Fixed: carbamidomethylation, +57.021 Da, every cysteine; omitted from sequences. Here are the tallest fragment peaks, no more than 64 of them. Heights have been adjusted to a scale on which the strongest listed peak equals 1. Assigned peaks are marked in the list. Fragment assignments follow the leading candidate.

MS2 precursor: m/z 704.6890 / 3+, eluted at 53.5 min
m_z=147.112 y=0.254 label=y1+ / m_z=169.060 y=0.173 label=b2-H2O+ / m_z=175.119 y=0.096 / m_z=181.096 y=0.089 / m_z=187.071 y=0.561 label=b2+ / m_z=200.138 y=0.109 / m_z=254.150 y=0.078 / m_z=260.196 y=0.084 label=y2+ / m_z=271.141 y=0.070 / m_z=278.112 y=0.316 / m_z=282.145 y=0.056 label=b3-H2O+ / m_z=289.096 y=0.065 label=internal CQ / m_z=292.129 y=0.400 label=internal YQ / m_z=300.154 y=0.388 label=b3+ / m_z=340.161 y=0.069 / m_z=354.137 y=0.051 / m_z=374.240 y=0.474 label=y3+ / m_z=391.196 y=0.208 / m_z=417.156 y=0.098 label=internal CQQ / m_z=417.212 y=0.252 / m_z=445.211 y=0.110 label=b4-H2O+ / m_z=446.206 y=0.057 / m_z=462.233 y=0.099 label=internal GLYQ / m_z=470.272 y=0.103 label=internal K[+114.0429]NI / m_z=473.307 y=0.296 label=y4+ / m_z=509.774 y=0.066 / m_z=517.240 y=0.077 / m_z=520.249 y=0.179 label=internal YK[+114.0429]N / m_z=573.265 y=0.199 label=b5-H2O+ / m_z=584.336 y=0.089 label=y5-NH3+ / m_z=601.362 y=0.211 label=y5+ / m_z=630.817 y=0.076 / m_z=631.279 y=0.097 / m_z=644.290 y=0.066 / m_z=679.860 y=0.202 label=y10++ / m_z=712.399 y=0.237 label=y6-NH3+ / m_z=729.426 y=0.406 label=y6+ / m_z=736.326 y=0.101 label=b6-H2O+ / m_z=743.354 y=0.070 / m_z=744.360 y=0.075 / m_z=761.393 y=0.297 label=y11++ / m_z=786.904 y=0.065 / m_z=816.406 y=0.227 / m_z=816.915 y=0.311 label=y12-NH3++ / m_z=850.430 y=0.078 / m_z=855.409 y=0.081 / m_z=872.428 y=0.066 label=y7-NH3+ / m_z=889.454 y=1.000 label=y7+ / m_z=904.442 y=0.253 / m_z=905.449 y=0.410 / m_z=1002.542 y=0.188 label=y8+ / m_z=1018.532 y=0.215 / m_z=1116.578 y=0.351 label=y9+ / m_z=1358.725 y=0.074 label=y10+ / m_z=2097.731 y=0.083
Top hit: EGLYQYK[+114.0429]NICQQVNIK (prob. 99%)
Calculated mass: 2111.0470 Da; Precursor mass error: -0.9 ppm; Bond coverage: 13 of 15; Precursor neutral mass: 2111.045 Da; Order not fixed by the main ion series: E1-G2, Y4-Q5

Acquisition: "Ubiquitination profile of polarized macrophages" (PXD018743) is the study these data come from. Source organism: Mus musculus. Conditions of this sample: material: macrophages; treatment: lipopolysaccharide; extract: K-ε-GG ubiquitin remnant peptide enrichment. For digestion, trypsin was used. Instrument and fragmentation method: Q Exactive, HCD.